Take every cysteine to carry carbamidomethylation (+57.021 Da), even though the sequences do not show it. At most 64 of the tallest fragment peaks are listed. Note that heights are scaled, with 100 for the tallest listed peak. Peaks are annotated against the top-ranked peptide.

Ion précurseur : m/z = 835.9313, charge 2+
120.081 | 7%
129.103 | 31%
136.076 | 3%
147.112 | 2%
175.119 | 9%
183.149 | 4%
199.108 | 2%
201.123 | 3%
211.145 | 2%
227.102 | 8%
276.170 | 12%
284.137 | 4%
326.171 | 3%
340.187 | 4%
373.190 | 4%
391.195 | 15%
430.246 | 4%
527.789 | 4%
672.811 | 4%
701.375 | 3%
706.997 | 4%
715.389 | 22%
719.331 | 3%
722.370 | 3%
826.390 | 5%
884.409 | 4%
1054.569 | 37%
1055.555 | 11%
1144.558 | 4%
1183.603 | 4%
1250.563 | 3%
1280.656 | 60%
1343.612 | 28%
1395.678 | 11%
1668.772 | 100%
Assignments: 175.119 is y1 +R, 715.389 is y6, 1054.569 is y9 +PLE, 527.789 is y9++, 1183.603 is y10 +E, 1280.656 is y11 +P, 1395.678 is y12 +D, 276.170 is b2 +FK, 391.195 is b3 +D, 373.190 is b3-H2O, 183.149 is internal-PL-CO, 199.108 is internal-PE-CO, 211.145 is internal-PL, 227.102 is internal-PE, 284.137 is internal-PW, 340.187 is internal-EPL, 120.081 is Imm-F
Peptide: FKDPEPLEPWSGIR
Conf.: 0.90
Modifications: none | Formula: C78H115N19O22 | Calculated monoisotopic mass: 1669.8464 Da | Precursor mass error: +1.0 ppm | Share of listed intensity explained: 49% | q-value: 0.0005 | Source protein: Carboxylic ester hydrolase (LOC409171, A0A7M7R6Z5) | Protein's organism: Apis mellifera

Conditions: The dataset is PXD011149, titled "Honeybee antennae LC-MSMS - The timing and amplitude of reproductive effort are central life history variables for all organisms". Source organism: Apis mellifera. Proteolytic enzyme: trypsin. Source instrument: Q Exactive.